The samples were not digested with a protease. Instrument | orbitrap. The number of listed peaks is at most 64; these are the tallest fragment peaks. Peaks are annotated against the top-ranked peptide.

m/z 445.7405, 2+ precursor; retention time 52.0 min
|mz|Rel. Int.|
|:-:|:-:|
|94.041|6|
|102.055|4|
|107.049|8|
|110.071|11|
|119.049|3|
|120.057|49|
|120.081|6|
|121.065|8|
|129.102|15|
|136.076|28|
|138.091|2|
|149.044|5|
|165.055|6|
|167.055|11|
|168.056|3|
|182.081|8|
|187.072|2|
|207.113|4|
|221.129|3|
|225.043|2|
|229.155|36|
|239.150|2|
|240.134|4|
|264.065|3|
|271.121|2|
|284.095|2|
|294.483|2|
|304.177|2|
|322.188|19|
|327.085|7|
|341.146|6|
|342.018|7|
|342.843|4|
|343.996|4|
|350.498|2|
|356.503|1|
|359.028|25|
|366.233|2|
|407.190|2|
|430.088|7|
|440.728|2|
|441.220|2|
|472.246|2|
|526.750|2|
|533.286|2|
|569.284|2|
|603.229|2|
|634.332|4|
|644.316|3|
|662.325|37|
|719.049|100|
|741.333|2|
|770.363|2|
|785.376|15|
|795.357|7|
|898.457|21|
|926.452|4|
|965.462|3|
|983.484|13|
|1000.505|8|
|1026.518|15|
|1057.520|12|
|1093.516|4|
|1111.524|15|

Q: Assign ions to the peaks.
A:
229.155 → y2 +PL
472.246 → y5 +GGE
569.284 → y6 +P
322.188 → b3 +ALH
533.286 → b6 +PGG
662.325 → b7 +E
304.177 → b3-H2O
644.316 → b7-H2O
634.332 → a7
102.055 → imm(E)
110.071 → imm(H)

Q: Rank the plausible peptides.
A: {"ALHPGGEPL": "95%"}

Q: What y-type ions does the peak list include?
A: y2, y5 and y6.